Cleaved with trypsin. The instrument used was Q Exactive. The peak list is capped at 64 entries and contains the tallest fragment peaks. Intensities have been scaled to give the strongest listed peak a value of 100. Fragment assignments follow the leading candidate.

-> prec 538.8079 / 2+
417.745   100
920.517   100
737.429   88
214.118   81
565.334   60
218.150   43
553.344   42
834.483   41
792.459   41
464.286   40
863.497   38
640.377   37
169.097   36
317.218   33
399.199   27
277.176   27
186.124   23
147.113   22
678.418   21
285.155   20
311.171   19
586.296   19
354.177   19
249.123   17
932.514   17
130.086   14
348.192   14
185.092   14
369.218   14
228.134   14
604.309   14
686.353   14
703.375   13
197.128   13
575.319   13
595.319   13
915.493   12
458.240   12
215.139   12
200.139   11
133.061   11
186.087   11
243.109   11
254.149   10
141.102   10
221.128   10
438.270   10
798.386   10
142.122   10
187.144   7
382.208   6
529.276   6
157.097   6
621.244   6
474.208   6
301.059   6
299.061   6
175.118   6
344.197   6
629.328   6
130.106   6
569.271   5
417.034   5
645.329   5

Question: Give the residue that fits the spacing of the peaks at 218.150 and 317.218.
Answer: The residue mass of valine (V) is 99.068, which matches the gap of 99.068.

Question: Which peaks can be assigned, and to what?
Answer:
147.113,y1 +K
218.150,y2 +A
317.218,y3 +V
464.286,y4 +F
565.334,y5 +T
678.418,y6 +I
792.459,y7 +N
863.497,y8 +A
920.517,y9 +G
157.097,b1 +[Carbamidomethyl]-V
214.118,b2 +G
285.155,b3 +A
399.199,b4 +N
130.086,y1-NH3
200.139,y2-H2O
595.319,b6-H2O
186.124,a2
186.087,internal AN
187.144,internal IT-CO
197.128,internal IT-H2O
215.139,internal IT
221.128,internal TF-CO
228.134,internal NI
243.109,internal GAN
249.123,internal TF
348.192,internal TFV

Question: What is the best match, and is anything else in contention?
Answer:
1. [Carbamidomethyl]-VGANITFVAK (prob. 85%)
2. another sequence or form (prob. 15%)

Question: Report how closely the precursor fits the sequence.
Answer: Calculated m/z: 538.8086; error: -1.3 ppm.

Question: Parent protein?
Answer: Myosin-binding protein C, slow-type (Mybpc1, A0A571BEN1), residues 58 to 67.

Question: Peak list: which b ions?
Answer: b1, b2, b3 and b4.

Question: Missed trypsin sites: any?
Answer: Zero.